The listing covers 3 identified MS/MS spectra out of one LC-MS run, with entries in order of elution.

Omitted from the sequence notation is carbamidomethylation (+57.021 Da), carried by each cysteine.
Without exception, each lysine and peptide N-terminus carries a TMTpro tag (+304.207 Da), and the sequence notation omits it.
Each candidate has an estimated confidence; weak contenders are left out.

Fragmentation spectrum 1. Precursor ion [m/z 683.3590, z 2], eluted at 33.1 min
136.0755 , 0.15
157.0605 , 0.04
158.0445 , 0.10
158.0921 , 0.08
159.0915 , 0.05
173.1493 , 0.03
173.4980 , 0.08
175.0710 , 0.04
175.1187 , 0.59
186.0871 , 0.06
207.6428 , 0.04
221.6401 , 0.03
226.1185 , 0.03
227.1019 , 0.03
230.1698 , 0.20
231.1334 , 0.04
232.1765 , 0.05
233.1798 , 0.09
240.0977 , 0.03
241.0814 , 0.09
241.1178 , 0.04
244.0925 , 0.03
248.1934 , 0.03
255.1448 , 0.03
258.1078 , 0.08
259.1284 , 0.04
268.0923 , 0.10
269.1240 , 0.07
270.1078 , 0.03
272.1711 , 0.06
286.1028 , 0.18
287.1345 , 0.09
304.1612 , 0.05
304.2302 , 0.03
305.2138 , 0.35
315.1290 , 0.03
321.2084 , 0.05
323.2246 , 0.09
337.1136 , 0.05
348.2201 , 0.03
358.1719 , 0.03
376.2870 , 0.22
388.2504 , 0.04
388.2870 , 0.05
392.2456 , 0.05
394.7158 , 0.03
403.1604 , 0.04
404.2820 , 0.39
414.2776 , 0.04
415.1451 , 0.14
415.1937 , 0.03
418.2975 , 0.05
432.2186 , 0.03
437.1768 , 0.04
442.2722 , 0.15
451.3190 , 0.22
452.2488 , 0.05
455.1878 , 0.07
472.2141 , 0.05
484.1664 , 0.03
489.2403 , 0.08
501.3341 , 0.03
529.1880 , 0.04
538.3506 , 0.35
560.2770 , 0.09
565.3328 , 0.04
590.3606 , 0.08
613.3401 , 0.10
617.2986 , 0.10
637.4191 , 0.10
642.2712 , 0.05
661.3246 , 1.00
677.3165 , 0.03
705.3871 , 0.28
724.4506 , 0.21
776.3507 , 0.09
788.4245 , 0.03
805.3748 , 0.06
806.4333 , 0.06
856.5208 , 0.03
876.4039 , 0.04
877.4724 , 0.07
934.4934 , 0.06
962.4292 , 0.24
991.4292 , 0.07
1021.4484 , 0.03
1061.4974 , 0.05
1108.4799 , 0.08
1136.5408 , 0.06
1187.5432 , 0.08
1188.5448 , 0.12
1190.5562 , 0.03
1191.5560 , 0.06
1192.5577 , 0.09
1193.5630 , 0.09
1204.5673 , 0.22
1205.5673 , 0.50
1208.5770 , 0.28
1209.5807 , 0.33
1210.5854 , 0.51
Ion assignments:
* 175.12 = y1
* 304.16 = y2
* 432.22 = y3
* 489.24 = y4
* 560.28 = y5
* 661.32 = y6
* 776.35 = y7
* 962.43 = y8
* 404.28 = b1
* 590.36 = b2
* 705.39 = b3
* 806.43 = b4
* 877.47 = b5
* 934.49 = b6
* 158.09 = y1-NH3
* 287.13 = y2-NH3
* 415.19 = y3-NH3
* 472.21 = y4-NH3
* 788.42 = b4-H2O
* 376.29 = a1
* 315.13 = internal GQE
* 358.17 = internal TAGQ
* 403.16 = internal WDT
* 159.09 = immonium W
* 305.21 = intact tag
ID: VWDTAGQER - 0.99
Molecular formula: C53[13C]7H93N15[15N]2O19 | Precursor error: +1.9 ppm | Order not fixed by the main ion series: none

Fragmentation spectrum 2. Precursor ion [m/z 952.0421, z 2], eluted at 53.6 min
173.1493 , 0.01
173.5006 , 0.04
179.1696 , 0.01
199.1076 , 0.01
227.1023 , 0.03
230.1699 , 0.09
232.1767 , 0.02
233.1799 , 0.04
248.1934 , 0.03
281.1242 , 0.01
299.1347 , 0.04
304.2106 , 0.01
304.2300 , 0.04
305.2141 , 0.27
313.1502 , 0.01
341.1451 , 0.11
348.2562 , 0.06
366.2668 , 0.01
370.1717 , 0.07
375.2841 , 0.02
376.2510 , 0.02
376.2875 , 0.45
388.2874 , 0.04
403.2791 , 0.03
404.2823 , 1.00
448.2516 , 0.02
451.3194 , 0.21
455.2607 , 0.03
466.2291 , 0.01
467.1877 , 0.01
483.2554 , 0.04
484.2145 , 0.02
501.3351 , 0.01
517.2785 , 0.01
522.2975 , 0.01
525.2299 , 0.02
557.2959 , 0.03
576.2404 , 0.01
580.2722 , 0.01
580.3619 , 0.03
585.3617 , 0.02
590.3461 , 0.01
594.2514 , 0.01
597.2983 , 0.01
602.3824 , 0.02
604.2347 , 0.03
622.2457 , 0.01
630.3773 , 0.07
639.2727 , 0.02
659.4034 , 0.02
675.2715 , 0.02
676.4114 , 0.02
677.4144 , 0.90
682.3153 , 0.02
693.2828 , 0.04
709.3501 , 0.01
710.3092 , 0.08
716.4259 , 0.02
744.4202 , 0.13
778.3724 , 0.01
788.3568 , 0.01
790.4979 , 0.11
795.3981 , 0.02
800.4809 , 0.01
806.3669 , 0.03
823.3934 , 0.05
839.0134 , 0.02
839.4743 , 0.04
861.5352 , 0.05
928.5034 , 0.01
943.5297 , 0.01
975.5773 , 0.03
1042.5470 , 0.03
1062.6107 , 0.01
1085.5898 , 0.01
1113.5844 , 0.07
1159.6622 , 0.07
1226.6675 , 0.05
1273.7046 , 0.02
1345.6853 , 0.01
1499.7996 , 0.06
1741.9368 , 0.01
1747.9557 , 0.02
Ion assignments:
* 451.32 = y1
* 580.36 = y2
* 677.41 = y3
* 790.50 = y4
* 861.54 = y5
* 975.58 = y6
* 1062.61 = y7
* 1159.66 = y8
* 1273.70 = y9
* 1499.80 = y11
* 404.28 = b1
* 501.34 = b2
* 630.38 = b3
* 744.42 = b4
* 928.50 = b6
* 1042.55 = b7
* 1113.58 = b8
* 1226.67 = b9
* 659.40 = y3-H2O
* 376.29 = a1
* 602.38 = a3
* 716.43 = a4
* 1085.59 = a8
* 943.53 = p-NH3++
* 199.11 = internal PE-CO
* 227.10 = internal PE
* 281.12 = internal NPS-H2O
* 299.13 = internal NPS
* 341.15 = internal PEN
* 370.17 = internal PSNA
* 483.26 = internal PSNAL
* 525.23 = internal PENPS
* 639.27 = internal PENPSN
* 305.21 = intact tag
ID: VPENPSNALPEK - 0.99
Molecular formula: C72[13C]14H141N17[15N]4O26 | Precursor error: -0.6 ppm | Order not fixed by the main ion series: none

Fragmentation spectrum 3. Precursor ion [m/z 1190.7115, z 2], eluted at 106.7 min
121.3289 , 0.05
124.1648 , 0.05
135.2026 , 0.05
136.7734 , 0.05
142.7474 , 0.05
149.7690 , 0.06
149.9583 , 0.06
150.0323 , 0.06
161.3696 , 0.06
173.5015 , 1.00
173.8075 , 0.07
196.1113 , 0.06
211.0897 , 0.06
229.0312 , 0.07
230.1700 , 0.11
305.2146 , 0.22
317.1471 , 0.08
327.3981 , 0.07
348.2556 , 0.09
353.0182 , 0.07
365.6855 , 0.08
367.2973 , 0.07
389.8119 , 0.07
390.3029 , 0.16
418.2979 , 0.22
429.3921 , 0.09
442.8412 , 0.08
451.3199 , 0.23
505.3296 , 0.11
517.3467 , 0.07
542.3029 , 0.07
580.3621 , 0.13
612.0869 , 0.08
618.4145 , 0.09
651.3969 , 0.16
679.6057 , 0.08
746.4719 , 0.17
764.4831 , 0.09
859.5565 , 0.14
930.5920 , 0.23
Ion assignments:
* 451.32 = y1
* 580.36 = y2
* 651.40 = y3
* 764.48 = y4
* 418.30 = b1
* 505.33 = b2
* 618.41 = b3
* 746.47 = b4
* 859.56 = b5
* 930.59 = b6
* 390.30 = a1
* 305.21 = intact tag
ID: LSLQLALTELETLAEK - 0.99
Molecular formula: C95[13C]14H188N20[15N]4O33 | Precursor error: -1.6 ppm | Order not fixed by the main ion series: L7-T12

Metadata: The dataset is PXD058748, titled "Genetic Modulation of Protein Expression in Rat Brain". The sample analysed here came from Rattus norvegicus. Peptides were produced with trypsin as the protease. Instrument: Orbitrap Fusion, HCD.